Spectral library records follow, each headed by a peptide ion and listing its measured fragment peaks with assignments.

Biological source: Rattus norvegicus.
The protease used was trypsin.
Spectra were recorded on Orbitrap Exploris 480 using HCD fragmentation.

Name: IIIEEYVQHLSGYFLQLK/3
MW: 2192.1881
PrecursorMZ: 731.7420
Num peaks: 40
110.071 8 imm H
120.081 37 imm F
129.102 9 y1-H2O+
136.076 14 imm Y
147.112 11 y1+
199.180 100 a2+
215.140 9 int(IE-CO)
227.175 49 b2+
237.123 9
243.134 10 int(IE)
260.197 11 y2+
372.177 7 int(IEE)
388.257 5 y3+
603.338 5 y10++
688.297 6
716.907 6 y12++
734.372 5
798.434 11 y13++
854.449 6 y14-NH3++
862.958 16 y14++
863.444 18
868.489 7 y7+
899.422 8
918.482 8 y15-H2O++
918.972 9 y15-NH3++
927.476 25 y15++
955.528 20 y8+
975.509 6 y16-NH3++
984.018 59 y16++
1012.507 6
1039.005 10
1039.493 8
1040.549 8 y17++
1048.570 7
1068.611 14 y9+
1205.676 18 y10+
1333.728 7 y11+
1334.744 7
1432.805 5 y12+
1466.704 6
Estimated probability: 99%

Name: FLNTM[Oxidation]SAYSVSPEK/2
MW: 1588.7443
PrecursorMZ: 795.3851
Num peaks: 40
120.081 29 imm F
129.102 20 y1-H2O+
130.086 13 y1-NH3+
147.113 32 y1+
233.165 30 a2+
239.114 31
260.197 18
261.160 15 b2+
352.197 15
373.208 16 y3+
407.266 8
460.238 15 y4+
466.240 8
579.327 8
646.334 10 y6+
656.783 9 y12-NH3++
661.351 12
664.405 16
693.349 17
699.340 12
736.868 7
754.381 93
768.867 9
786.379 100 precursor-H2O++
801.459 23
812.415 10
880.428 8 y8+
911.496 11
967.468 19 y9+
1010.562 14
1114.493 11 y10+
1215.546 11 y11+
1237.689 14
1248.565 11
1312.562 13 y12-NH3+
1313.581 8
1329.599 16 y12+
1350.775 12
1361.633 8
1425.631 8 b13-H2O+
Estimated probability: 99%

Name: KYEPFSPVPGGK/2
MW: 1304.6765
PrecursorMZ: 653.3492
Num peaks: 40
120.081 4 imm F
129.102 62 y1-H2O+
130.087 5 y1-NH3+
136.076 17 imm Y
147.113 12 y1+
201.123 61
204.134 9 y2+
213.124 11
229.118 9
230.115 5
247.144 5
261.156 11 y3+
274.155 5 b2-H2O+
292.164 10 b2+
332.160 5 int(PFS)
340.197 7 y4-H2O+
358.208 100 y4+
403.196 13 b3-H2O+
404.189 5
421.208 27 b3+
443.246 6 y9++
528.285 9 int(PFSPV)
554.331 15 y6+
596.307 5
641.362 9 y7+
644.839 9 precursor-NH3++
665.286 10
736.333 7
752.356 9 b6+
885.482 73 y9+
888.400 6
908.372 9
909.387 5
920.480 9
948.482 36 b8+
996.513 7 y10-H2O+
1014.526 27 y10+
1076.474 14
1077.464 9
1177.591 20 y11+
Estimated probability: 99%